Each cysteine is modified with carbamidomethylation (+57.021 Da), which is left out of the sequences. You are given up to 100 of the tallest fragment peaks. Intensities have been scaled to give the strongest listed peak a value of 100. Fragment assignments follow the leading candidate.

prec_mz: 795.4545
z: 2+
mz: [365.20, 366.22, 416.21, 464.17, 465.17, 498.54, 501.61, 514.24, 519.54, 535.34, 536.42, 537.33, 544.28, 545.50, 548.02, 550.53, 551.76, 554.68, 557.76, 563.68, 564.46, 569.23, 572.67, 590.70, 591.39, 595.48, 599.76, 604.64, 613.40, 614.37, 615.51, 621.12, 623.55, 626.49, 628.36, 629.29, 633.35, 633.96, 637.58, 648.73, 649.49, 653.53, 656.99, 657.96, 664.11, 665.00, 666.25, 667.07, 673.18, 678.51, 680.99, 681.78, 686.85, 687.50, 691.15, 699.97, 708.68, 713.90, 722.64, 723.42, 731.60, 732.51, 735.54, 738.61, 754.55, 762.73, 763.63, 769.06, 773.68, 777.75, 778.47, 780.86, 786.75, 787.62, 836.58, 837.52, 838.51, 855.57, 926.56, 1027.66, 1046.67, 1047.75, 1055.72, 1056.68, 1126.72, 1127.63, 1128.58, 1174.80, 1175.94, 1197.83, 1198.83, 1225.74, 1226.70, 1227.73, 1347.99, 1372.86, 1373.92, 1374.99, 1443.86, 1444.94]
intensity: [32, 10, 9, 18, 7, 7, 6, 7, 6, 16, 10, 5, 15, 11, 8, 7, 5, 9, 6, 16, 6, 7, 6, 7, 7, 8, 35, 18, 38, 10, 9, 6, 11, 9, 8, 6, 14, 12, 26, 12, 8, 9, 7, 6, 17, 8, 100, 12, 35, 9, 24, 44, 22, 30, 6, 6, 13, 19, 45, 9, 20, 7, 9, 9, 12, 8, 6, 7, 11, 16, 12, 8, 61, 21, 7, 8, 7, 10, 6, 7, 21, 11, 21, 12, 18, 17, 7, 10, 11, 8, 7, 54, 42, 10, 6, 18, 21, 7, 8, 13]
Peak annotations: 365.20 -> y3, 464.17 -> y4, 535.34 -> y5, 735.54 -> y7, 836.58 -> y8, 1046.67 -> y10, 1174.80 -> y11, 666.25 -> y12^2, 416.21 -> b4, 544.28 -> b5, 754.55 -> b7, 855.57 -> b8, 1055.72 -> b10, 1126.72 -> b11, 1225.74 -> b12, 1372.86 -> b13, 1443.86 -> b14, 722.64 -> b14^2, 837.52 -> b8-H2O, 1027.66 -> a10, 613.40 -> b12^2 or a6, 786.75 -> parent-H2O^2, 366.22 -> y3 isotope, 465.17 -> y4 isotope, 1047.75 -> y10 isotope, 1056.68 -> b10 isotope, 1226.70 -> b12 isotope
Best candidate: GSDRKPLTSIAVFAK
Reliability: near certain, 99%
PTMs: none; Theoretical neutral mass: 1588.8937 Da; Intensity explained: 42%; Organism: Chlamydomonas reinhardtii; Precursor neutral mass: 1588.894 Da; Residues the ladder does not order: G1-D3, P6-L7, S9-I10

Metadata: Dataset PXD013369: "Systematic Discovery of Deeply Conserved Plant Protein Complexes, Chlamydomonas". The sample analysed here came from Chlamydomonas reinhardtii. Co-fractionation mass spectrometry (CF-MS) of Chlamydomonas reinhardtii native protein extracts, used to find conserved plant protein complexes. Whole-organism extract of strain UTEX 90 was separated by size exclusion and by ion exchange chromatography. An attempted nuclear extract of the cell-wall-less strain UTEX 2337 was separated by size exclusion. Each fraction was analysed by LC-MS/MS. Sample conditions: run type: fraction series; strain: UTEX 2337 (cell wall-less); material: whole cells; extract: nuclear extract (CelLytic PN kit); method: size exclusion fractionation (BioSep-SEC-s4000), Orbitrap Fusion; fraction: 27. Enzyme used for proteolysis: trypsin. MS2 resolution: low (0.5 m/z tolerance).